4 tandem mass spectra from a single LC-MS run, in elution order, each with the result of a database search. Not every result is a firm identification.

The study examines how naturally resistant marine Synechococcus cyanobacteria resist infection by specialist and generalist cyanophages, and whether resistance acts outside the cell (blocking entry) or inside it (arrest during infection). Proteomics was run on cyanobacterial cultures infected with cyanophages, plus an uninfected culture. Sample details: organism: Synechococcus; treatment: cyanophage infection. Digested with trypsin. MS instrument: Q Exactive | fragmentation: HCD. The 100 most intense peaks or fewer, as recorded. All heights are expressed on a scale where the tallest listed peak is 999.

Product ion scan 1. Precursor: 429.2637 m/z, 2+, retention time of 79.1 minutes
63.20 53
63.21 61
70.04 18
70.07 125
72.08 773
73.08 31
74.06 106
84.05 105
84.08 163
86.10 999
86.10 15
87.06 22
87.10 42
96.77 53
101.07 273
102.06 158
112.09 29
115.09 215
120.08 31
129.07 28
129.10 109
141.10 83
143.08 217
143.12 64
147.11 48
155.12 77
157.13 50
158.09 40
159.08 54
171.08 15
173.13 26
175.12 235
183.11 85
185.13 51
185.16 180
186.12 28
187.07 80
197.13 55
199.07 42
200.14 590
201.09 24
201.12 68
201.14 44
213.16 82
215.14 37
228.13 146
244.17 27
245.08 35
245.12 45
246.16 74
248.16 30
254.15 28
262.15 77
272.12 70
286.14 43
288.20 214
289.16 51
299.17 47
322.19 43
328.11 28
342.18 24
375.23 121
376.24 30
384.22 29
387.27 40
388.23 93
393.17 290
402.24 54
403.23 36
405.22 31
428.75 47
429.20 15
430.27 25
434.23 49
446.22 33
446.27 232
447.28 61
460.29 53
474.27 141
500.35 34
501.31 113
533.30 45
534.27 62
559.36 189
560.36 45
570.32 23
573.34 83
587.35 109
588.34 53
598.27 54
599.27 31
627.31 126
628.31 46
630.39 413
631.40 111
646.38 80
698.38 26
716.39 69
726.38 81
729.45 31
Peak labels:
175.12	y1
246.16	y2
559.36	y5
630.39	y6
129.07	b1
228.13	b2
299.17	b3
158.09	y1-17
101.07	a1
200.14	a2
157.13	internal LA-28
173.13	internal VT-28
183.11	internal VT-18
185.13	internal LA
197.13	internal TL-18
201.12	internal VT
215.14	internal TL
72.08	immonium V
74.06	immonium T
86.10	immonium L/I
112.09	immonium R-17
73.08	immonium V+i
87.10	immonium L/I+i
201.14	a2+i
560.36	y5+i
631.40	y6+i
Top candidate: [Carbamidomethyl]-AVAVTLAR - 85%

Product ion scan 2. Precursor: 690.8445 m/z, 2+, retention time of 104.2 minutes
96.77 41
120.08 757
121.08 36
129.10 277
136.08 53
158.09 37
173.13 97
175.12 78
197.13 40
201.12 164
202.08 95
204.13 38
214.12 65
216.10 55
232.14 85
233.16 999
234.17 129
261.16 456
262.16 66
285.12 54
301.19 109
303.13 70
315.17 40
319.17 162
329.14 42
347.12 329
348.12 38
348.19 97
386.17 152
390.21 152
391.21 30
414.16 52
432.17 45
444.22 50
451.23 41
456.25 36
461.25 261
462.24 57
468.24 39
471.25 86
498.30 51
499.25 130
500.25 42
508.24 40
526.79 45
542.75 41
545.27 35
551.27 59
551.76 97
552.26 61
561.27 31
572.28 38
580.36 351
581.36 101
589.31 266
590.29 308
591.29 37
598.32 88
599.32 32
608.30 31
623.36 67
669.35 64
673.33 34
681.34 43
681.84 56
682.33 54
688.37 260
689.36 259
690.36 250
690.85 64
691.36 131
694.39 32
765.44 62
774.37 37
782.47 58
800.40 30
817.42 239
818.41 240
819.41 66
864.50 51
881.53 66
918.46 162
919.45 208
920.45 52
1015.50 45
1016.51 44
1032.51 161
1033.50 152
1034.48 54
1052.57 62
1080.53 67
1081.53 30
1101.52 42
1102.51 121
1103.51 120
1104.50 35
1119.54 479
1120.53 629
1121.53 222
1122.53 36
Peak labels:
175.12	y1
232.14	y2
319.17	y3
390.21	y4
461.25	y5
589.31	y6
688.37	y7
817.42	y8
918.46	y9
1032.51	y10
1119.54	y11
261.16	b2
348.19	b3
919.45	b8
158.09	y1-17
572.28	y6-17
800.40	y8-17
451.23	y9-17^2
508.24	y10-17^2
1101.52	y11-18
1102.51	y11-17
551.27	y11-18^2
551.76	y11-17^2
608.30	y12-17^2
444.22	b4-18
545.27	b5-18
774.37	b7-17
233.16	a2
681.34	precursor-18^2
173.13	internal LS-28
201.12	internal LS
202.08	internal SN
216.10	internal NT
285.12	internal SNT-18
303.13	internal SNT
315.17	internal LSN
432.17	internal SNTE
120.08	immonium F
121.08	immonium F+i
234.17	a2+i
262.16	b2+i
391.21	y4+i
681.84	precursor-18^2+i
920.45	b8+i
1103.51	y11-17+i
1104.50	y11-17+2i
Top candidate: FLSNTEVQAASGR with an M+1 precursor - 90%

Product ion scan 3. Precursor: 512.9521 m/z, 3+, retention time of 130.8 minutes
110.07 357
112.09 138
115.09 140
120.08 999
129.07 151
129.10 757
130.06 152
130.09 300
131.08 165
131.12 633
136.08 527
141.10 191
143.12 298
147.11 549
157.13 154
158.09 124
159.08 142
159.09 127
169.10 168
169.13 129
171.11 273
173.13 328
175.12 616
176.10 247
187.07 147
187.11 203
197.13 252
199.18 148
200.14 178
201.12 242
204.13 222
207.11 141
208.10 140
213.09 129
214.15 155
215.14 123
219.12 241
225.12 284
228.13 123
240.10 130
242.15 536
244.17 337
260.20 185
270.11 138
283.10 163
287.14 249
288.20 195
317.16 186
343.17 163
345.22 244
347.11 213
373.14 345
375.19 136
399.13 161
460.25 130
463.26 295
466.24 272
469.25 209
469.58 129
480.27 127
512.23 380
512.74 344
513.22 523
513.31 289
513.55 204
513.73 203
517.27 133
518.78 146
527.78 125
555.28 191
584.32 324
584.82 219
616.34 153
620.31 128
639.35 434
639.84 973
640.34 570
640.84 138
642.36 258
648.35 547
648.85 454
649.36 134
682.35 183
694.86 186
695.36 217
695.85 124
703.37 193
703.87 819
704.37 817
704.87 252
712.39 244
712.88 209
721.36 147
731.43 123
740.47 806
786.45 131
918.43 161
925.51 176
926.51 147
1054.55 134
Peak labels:
147.11	y1
260.20	y2
731.43	y6
925.51	y7
463.26	y7^2
1054.55	y8
527.78	y8^2
584.32	y9^2
648.35	y10^2
712.39	y11^2
242.15	b2
129.10	y1-18
130.09	y1-17
518.78	y8-18^2
639.35	y10-18^2
639.84	y10-17^2
703.37	y11-18^2
703.87	y11-17^2
225.12	b2-17
918.43	b7-17
214.15	a2
110.07	immonium H
584.82	y9^2+i
640.34	y10-17^2+i
640.84	y10-17^2+2i
648.85	y10^2+i
649.36	y10^2+2i
704.37	y11-17^2+i
704.87	y11-17^2+2i
926.51	y7+i
Top candidate: LQQLEH[Carbamidomethyl]ELQTLK - 75%

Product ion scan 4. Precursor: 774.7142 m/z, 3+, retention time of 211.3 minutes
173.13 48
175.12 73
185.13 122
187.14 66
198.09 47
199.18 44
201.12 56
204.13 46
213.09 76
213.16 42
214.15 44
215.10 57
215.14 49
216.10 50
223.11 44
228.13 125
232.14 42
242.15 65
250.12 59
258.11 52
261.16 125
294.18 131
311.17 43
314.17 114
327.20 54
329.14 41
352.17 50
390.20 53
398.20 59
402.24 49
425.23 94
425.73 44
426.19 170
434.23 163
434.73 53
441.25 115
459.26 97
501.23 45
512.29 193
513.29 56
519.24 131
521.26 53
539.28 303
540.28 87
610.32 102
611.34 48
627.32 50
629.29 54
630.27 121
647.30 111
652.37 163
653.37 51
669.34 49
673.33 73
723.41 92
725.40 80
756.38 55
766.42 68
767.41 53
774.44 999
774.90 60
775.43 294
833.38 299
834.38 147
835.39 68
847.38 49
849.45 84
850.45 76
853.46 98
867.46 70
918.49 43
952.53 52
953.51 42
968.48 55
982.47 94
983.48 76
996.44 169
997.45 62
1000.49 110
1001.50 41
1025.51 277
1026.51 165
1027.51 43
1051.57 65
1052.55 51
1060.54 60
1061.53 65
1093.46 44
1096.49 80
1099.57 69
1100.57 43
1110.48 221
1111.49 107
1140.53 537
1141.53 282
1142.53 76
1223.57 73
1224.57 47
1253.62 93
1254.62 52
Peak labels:
204.13	y1
261.16	y2
390.20	y3
519.24	y4
647.30	y5
833.38	y6
996.44	y7
1110.48	y8
1223.57	y9
215.10	b2
314.17	b3
1000.49	b9
1099.57	b10
501.23	y4-18
629.29	y5-18
630.27	y5-17
1093.46	y8-17
327.20	internal VLN
834.38	y6+i
835.39	y6+2i
997.45	y7+i
1001.50	b9+i
1100.57	b10+i
1111.49	y8+i
1224.57	y9+i
Top candidate: VDVLNQTTEVINYWQEEGK[Carbamidomethyl] - 65%; or VDVLNQTTEVINYWQEE[Carbamidomethyl]GK - 5%
These differ only in where the modification sits.